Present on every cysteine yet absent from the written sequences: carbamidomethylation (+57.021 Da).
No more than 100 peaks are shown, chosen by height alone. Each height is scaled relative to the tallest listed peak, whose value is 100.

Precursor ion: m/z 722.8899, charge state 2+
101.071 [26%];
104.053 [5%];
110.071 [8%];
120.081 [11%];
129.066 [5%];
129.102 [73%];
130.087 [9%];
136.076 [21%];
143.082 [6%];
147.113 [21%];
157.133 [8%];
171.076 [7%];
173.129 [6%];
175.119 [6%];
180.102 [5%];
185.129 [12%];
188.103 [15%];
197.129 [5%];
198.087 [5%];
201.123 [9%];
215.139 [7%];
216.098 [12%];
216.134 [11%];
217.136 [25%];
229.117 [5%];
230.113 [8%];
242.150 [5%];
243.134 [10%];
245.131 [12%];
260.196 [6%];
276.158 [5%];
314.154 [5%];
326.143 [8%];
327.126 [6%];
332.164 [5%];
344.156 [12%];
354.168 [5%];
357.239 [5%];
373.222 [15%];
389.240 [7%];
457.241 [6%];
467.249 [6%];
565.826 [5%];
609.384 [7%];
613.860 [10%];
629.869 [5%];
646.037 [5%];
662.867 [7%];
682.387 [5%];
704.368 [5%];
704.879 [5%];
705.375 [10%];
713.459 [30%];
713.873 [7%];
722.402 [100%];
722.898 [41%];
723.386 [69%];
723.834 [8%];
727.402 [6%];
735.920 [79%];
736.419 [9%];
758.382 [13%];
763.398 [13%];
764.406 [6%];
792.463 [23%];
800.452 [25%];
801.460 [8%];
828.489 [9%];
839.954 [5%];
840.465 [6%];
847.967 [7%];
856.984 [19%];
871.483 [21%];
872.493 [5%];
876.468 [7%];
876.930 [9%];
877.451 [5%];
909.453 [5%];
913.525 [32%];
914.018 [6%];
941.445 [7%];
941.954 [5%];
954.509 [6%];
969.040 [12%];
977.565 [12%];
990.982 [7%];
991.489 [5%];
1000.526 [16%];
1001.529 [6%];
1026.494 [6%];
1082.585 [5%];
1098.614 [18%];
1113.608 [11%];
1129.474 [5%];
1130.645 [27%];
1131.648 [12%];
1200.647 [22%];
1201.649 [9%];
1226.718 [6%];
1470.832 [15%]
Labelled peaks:
147.113	y1
260.196	y2
800.452	y8
871.483	y9
1000.526	y10
1113.608	y11
1200.647	y12
245.131	b2
332.164	b3
129.102	y1-H2O
130.087	y1-NH3
314.154	b3-H2O
217.136	a2
713.873	precursor-H2O++
104.053	imm M
801.460	y8 iso1
872.493	y9 iso1
1001.529	y10 iso1
1201.649	y12 iso1
Top candidate: MLSLEAPTSASPIK, probability 99%
Elemental formula: C63H109N15O21S
Precursor mass error: +0.6 ppm
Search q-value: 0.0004
Protein: RagB/SusD family nutrient uptake outer membrane protein (DWX27_02350, A0A3E4KP37)
Protein's organism: Bacteroides intestinalis
Probable co-eluting peptide: NTQLEIPFKGNVDPVKLEK, charge 3, m/z 723.74; its peaks: b2 216.098, b3 344.156, y3 389.240, b4 457.241, y10 1098.614, y13 1470.832

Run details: Proteins were cut into peptides with trypsin. Mass spectrometer: Orbitrap Exploris 480. Fragmentation method: HCD.